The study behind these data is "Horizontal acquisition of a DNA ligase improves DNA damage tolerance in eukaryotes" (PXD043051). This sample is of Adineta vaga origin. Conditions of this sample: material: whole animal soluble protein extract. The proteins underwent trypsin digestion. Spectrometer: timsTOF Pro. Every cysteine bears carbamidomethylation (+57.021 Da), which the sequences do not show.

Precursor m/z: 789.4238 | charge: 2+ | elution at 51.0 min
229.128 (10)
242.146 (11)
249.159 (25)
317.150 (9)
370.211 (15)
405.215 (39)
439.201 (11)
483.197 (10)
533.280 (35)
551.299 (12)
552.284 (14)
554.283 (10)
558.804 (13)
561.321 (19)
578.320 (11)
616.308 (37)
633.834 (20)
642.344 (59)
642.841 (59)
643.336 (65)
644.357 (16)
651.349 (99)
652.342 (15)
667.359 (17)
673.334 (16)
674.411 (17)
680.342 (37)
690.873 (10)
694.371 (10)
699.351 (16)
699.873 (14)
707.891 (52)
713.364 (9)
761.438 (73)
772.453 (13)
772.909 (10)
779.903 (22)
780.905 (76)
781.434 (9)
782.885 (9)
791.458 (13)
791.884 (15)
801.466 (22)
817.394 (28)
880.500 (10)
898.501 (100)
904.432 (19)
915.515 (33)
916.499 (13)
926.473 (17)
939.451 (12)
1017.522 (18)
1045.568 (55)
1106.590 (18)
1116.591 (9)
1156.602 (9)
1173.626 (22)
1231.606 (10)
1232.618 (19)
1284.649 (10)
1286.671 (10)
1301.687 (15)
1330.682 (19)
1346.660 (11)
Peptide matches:
#1 YLQQFHSLVDVTK | 0.70
#2 YIQQFHSIVDVTK | 0.30
Fragment ions, taking the likeliest candidate:
561.32	y5
674.41	y6
761.44	y7
898.50	y8
1045.57	y9
1173.63	y10
1301.69	y11
651.35	y11++
707.89	y12++
405.22	b3
533.28	b4
680.34	b5
817.39	b6
904.43	b7
1017.52	b8
1116.59	b9
558.80	b9++
1231.61	b10
616.31	b10++
1330.68	b11
880.50	y8-H2O
1156.60	y10-NH3
578.32	y10-H2O++
1284.65	y11-NH3
642.34	y11-H2O++
642.84	y11-NH3++
249.16	a2
652.34	a5
780.91	precursor-NH3++
370.21	internal LQQ